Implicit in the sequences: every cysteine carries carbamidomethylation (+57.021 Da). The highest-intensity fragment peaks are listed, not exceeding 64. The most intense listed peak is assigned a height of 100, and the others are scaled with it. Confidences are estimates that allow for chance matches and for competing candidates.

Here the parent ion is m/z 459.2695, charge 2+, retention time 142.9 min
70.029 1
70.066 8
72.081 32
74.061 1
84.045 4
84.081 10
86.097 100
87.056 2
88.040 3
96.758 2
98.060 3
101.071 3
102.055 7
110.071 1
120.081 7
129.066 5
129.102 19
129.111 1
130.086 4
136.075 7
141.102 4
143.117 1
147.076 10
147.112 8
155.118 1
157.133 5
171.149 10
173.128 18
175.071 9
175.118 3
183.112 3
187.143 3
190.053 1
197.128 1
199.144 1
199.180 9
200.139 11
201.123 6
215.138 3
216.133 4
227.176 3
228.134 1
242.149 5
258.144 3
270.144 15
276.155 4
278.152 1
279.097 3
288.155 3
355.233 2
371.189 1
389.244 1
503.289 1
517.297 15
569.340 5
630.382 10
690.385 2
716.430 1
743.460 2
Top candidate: SSLLQIKE
Estimated probability: 0.99
Mods: none; Intensity explained: 59%; From protein: CARD domain-containing protein (TRIADDRAFT_57518, B3RZN5); Location: 500-507; Precursor neutral mass: 916.524 Da; Stretches of unproven order: Q5-I6, K7-E8
Assigned peaks: imm(E-H2O) at 84.045; imm(K-NH3) at 84.081; imm(L/I) at 86.097; imm(Q) at 101.071; imm(E) at 102.055; a(2)+ at 147.076; internal-SL-CO at 173.128; b(2)+ at 175.071; internal-SL-H2O at 183.112; internal-LL-CO at 199.180; internal-SL at 201.123; internal-LL at 227.176; internal-LQ at 242.149; y(2)-H2O+ at 258.144; b(3)-H2O+ at 270.144; y(2)+ at 276.155; b(3)+ at 288.155; internal-LLQ at 355.233; y(4)+ at 517.297; y(5)+ at 630.382; y(6)+ at 743.460

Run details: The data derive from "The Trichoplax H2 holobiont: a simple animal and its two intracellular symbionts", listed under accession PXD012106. The sample is from Trichoplax sp. H2. The sample: material: whole animals. The proteins underwent trypsin digestion. For these measurements the instrument was Q Exactive and fragmentation was done by HCD.